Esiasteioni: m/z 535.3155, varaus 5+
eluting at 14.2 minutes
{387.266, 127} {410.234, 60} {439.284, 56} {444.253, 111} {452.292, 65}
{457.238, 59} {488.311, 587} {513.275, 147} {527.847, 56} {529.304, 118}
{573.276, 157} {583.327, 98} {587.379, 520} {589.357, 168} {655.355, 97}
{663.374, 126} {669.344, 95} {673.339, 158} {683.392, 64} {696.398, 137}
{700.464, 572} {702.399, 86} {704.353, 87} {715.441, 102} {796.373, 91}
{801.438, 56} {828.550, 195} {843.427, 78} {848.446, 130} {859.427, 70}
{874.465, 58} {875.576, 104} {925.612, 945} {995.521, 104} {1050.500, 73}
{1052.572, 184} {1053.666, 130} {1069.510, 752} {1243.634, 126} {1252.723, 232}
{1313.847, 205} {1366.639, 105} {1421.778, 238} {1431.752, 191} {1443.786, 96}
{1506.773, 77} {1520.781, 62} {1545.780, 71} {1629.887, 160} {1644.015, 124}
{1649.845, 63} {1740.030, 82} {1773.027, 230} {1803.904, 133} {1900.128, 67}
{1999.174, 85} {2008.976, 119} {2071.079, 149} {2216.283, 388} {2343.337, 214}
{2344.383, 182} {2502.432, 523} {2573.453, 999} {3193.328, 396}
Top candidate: VASAKSEVKESKDFIKPKLVTVIR
Match confidence: 99%
Close rivals: none in contention
PTMs: none
Precursor error: -8.4 ppm
Matched intensity: 52%
Backbone bonds with an ion: 16 of 23
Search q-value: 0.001
Organism: Rattus norvegicus
Residues the ladder does not order: S3-A4, S6-E7, V8-K9, S11-D13, V22-R24
Annotation: 387.27 [y3]; 488.31 [y4]; 583.33 [b16³⁺]; 587.38 [y5]; 655.36 [b7-H2O]; 673.34 [b7]; 700.46 [y6]; 801.44 [b15-H2O²⁺]; 828.55 [y7]; 874.47 [b16²⁺]; 925.61 [y8]; 1053.67 [y9]; 1313.85 [y11]; 1506.77 [b14]; 1644.02 [y14]; 1773.03 [y15]; 2216.28 [y19]; 2344.38 [y20]; 2502.43 [y22]; 2573.45 [y23]

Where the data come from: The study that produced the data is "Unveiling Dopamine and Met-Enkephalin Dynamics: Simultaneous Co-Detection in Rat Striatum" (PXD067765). The origin of the sample is Rattus norvegicus. Sample details: material: striatal slice releasate; extract: C18 microbead capture. No protease digestion was performed before the peptides were measured. Note that the instrument was timsTOF Pro 2.